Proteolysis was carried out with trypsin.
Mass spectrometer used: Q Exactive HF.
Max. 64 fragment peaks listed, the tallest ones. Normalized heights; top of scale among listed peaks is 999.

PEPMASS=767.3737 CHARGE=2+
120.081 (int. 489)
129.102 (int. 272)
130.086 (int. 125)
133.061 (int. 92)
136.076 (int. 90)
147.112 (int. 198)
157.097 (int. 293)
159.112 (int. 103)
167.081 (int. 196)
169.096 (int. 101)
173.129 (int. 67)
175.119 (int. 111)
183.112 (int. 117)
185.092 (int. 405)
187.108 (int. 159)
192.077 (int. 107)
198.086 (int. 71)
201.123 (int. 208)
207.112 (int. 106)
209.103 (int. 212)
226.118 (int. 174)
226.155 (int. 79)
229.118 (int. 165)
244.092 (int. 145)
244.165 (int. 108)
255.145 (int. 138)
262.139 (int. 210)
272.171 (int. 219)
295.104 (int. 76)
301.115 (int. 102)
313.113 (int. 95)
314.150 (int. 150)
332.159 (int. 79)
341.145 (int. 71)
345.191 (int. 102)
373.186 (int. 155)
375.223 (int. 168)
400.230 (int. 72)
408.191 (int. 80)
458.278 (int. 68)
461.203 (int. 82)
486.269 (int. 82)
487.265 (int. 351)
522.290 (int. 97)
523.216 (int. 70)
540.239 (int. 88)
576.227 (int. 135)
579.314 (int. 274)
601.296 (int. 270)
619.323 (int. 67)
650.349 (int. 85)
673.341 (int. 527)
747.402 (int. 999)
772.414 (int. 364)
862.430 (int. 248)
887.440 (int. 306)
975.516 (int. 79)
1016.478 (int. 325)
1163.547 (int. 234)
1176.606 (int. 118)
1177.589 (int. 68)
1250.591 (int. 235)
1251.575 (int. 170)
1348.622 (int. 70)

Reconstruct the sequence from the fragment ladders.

Precursor (2+) at m/z 767.3737: neutral mass 1532.733 Da.

y series | from C-terminus | start H2O + H+ (19.018):
y1 175.119: +156.101 = R
y2 272.171: +97.052 = P
y3 400.230: +128.059 = Q
y4 487.265: +87.035 = S
y5 673.341: +186.076 = W
y6 772.414: +99.073 = V
y7 887.440: +115.026 = D
y8 1016.478: +129.038 = E
y9 1163.547: +147.069 = F
y10 1250.591: +87.044 = S
The last y ion falls 283.15 short of MH+, which corresponds to possibly P + W

Sequence with mass gaps: (283.15 Da)SFEDVWSQPR.

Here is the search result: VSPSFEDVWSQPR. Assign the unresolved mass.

283.15 Da is VSP, whose residues add up to 283.153.
Whole peptide: calculated 1532.726 Da, measured 1532.733.

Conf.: 99%
Peaks accounted for: 120.081 is imm F; 159.112 is a2; 169.096 is b2-H2O; 175.119 is y1; 187.108 is b2; 255.145 is y2-NH3; 272.171 is y2; 314.150 is int PSF-H2O; 332.159 is int PSF; 373.186 is int VWS; 400.230 is y3; 461.203 is int PSFE; 487.265 is y4; 576.227 is int PSFED; 673.341 is y5; 772.414 is y6; 887.440 is y7; 1016.478 is y8; 1163.547 is y9; 1250.591 is y10